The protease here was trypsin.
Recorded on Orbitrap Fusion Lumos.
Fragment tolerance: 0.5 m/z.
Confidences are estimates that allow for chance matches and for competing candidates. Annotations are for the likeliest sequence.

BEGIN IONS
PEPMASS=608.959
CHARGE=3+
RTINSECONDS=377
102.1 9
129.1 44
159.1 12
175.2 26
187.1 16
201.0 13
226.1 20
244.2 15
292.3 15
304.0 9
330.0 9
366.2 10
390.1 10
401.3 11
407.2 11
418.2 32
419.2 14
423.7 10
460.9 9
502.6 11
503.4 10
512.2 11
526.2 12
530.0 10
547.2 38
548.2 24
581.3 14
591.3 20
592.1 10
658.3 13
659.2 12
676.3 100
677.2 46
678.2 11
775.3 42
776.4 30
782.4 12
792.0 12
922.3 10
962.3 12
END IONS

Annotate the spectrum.
y1: 175.2
b2-H2O: 226.1
b2: 244.2
y2: 304.0
b3-NH3: 390.1
y3-NH3: 401.3
b3: 407.2
y3: 418.2
b7-H2O++: 423.7
b9++: 526.2
y4: 547.2
y5-H2O: 658.3
y5: 676.3
y5 M+1: 677.2
y6: 775.3

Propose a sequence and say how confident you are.
DKYKDLTGEVEENER
Confidence: 0.98

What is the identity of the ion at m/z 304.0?
m/z 304.0 is identified as y2, representing the last 2 residues (ER), charge 1+.

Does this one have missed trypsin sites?
2 in total, after K2 and K4.